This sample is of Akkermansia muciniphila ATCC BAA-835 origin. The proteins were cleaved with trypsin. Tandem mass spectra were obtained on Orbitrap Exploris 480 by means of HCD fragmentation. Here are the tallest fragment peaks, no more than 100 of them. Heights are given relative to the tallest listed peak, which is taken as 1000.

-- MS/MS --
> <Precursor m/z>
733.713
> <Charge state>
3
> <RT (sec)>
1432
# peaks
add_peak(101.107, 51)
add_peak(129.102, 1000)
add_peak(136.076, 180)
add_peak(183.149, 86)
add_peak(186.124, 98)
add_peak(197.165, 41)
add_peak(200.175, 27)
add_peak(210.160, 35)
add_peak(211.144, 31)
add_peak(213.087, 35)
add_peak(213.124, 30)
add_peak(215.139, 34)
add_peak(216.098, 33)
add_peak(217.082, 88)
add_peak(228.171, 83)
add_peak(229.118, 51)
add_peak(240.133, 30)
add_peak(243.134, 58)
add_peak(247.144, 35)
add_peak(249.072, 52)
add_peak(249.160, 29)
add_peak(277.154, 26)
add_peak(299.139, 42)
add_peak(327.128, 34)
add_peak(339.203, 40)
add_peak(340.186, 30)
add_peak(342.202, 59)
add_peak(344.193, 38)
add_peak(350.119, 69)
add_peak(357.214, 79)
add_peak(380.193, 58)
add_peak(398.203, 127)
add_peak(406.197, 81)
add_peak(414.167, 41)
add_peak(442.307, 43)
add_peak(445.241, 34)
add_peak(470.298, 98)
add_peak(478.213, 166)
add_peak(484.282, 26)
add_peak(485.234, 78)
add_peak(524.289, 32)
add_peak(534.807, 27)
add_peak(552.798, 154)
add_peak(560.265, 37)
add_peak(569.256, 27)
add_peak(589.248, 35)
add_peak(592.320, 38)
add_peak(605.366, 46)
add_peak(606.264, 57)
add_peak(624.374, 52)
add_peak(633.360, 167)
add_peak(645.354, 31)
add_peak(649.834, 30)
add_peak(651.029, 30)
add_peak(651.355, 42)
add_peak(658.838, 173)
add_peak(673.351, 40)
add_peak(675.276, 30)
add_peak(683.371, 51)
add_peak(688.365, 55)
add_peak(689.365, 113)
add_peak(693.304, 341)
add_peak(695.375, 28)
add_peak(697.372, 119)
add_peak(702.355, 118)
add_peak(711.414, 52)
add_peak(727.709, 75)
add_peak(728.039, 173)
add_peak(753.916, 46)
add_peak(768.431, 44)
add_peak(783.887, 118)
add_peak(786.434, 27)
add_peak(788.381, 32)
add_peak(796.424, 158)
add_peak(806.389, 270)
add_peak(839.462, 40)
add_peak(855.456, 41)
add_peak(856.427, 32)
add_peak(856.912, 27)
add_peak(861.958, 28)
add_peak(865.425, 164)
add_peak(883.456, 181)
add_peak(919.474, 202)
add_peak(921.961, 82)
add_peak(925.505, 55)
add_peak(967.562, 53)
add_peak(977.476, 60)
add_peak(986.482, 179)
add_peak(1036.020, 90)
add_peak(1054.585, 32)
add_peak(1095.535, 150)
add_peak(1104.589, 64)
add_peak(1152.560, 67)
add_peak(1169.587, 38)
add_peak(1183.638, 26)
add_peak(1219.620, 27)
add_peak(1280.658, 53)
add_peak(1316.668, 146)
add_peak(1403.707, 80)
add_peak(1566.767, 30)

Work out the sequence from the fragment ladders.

For the precursor at m/z 733.713 in charge state 3+, the neutral mass is 2198.117 Da.

From the C-terminus, the y series, with water plus one proton (19.018) as its origin:
y2 249.072: +230.054 = a mass that would fit D + D
y3 350.119: +101.047 = T
y4 478.213: +128.094 = K
y6 693.304: +215.091 = a gap that could be N + T, or Q + S
y7 806.389: +113.085 = L/I
y8 919.474: +113.085 = L/I
y10 1104.589: +185.115 = a gap that could be G + K
y11 1219.620: +115.031 = D
y12 1316.668: +97.048 = P
y13 1403.707: +87.039 = S
y14 1566.767: +163.060 = Y
From the last y ion to the intact peptide (MH+): 632.36 = an unresolved gap

b fragments, read from the N-terminus, starting with one proton (1.007):
b2 228.171: +227.164 = a gap that could be K + V
b3 357.214: +129.043 = E
b4 470.298: +113.084 = L/I
b5 633.360: +163.062 = Y
b6 796.424: +163.064 = Y
b7 883.456: +87.032 = S
b9 1095.535: +212.079 = a gap that could be D + P
b10 1152.560: +57.025 = G
b11 1280.658: +128.098 = K

So far the sequence reads [gap 227.164]ELYYSPDGKLL[gap 215.091]KT[gap 230.054], with masses in place of the unread parts. L is written for L/I.

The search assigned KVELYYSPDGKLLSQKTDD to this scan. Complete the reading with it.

227.164 Da is KV, whose residues add up to 227.163.
215.091 Da is SQ, whose residues add up to 215.091.
230.054 Da is DD, whose residues add up to 230.054.
Its calculated mass is 2198.111 Da, and the precursor gives 2198.117.

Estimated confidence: near certain
Fragment assignments:
101.107  a1
136.076  imm Y
186.124  GK internal
200.175  a2
210.160  b2-H2O
211.144  b2-NH3
213.087  PD internal
215.139  EL-CO internal
216.098  SQ internal
217.082  TD internal
228.171  b2
229.118  VE internal
243.134  EL internal
249.072  y2
249.160  LY-CO internal
277.154  LY internal
339.203  b3-H2O
340.186  b3-NH3
342.202  VEL internal
344.193  SQK internal
350.119  y3
357.214  b3
398.203  PDGK internal
406.197  ELY internal
414.167  YYS internal
445.241  SQKT internal
470.298  b4
478.213  y4
524.289  y9(2+)
552.798  y10(2+)
589.248  y5-NH3
605.366  a5
624.374  PDGKLL internal
633.360  b5
649.834  y12-H2O(2+)
658.838  y12(2+)
688.365  b12-H2O(2+)
693.304  y6
697.372  b12(2+)
702.355  y13(2+)
727.709  precursor-H2O(3+)
728.039  precursor-NH3(3+)
753.916  b13(2+)
768.431  a6
783.887  y14(2+)
788.381  y7-H2O
796.424  b6
806.389  y7
855.456  a7
856.912  y15-NH3(2+)
865.425  y15(2+)
883.456  b7
919.474  y8
921.961  y16(2+)
925.505  b16(2+)
977.476  y17-H2O(2+)
986.482  y17(2+)
1036.020  y18(2+)
1095.535  b9
1104.589  y10
1152.560  b10
1219.620  y11
1280.658  b11
1316.668  y12
1403.707  y13
1566.767  y14